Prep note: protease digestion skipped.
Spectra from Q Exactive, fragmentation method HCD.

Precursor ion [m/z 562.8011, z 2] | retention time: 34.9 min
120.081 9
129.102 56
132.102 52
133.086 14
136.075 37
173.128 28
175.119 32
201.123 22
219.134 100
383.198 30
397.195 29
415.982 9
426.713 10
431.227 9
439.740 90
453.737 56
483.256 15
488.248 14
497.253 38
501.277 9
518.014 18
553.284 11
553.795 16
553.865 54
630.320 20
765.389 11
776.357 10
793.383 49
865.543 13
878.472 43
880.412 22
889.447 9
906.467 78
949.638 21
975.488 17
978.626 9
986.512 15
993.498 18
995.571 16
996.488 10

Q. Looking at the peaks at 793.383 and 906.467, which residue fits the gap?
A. The two peaks differ by 113.084; this matches leucine or isoleucine (L/I), residue mass 113.084.

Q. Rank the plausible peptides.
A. KTRDEYLSL (prob. 0.99)

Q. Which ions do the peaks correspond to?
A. 132.10 -> y1; 219.13 -> y2; 501.28 -> b4; 630.32 -> b5; 793.38 -> b6; 397.20 -> b6²⁺; 906.47 -> b7; 453.74 -> b7²⁺; 993.50 -> b8; 497.25 -> b8²⁺; 201.12 -> y2-H2O; 776.36 -> b6-NH3; 889.45 -> b7-NH3; 975.49 -> b8-H2O; 488.25 -> b8-H2O²⁺; 765.39 -> a6; 878.47 -> a7; 553.80 -> parent-H2O²⁺; 136.08 -> imm(Y)

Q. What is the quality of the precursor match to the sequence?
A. From the calculated m/z, 562.8009, an error of +0.3 ppm follows.

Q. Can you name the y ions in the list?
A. y1 and y2.